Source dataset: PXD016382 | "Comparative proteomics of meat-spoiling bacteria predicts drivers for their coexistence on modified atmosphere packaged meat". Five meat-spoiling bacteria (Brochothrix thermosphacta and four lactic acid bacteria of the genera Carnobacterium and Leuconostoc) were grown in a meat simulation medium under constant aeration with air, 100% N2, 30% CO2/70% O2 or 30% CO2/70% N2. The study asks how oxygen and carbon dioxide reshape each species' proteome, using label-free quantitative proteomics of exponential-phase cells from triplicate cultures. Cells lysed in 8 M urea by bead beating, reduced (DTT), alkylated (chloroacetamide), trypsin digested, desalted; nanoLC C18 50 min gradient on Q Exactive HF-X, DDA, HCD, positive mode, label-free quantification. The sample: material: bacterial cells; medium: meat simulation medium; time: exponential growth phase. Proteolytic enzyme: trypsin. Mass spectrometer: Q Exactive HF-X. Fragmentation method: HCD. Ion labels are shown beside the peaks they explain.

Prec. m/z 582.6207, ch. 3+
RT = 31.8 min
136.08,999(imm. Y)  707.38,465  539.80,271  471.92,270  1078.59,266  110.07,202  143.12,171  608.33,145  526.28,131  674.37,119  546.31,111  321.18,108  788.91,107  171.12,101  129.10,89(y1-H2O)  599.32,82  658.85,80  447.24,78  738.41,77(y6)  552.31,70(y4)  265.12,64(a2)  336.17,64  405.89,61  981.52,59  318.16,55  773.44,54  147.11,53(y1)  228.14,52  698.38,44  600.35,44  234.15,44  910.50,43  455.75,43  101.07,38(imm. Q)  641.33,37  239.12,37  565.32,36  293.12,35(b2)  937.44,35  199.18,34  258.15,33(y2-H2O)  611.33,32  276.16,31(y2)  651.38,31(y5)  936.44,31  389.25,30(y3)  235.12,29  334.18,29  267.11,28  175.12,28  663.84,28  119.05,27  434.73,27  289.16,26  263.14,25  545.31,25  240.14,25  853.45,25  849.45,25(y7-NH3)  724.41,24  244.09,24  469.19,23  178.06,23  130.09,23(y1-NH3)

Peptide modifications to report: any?
Negative.

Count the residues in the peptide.
The peptide has 14 residues.

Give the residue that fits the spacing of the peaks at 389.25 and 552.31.
The gap equals 163.06 and corresponds to tyrosine (Y), which has a residue mass of 163.06.

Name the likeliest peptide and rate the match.
YEKSEQDQSVYLEK (near certain)
Likely co-fragmented peptide: GLYPTHPAHVQVSGQR (3+), giving b2 171.12, y1 175.12, b3 334.18, y4 447.24, y5 546.31, y6 674.37, y7 773.44, y8 910.50, y10 1078.59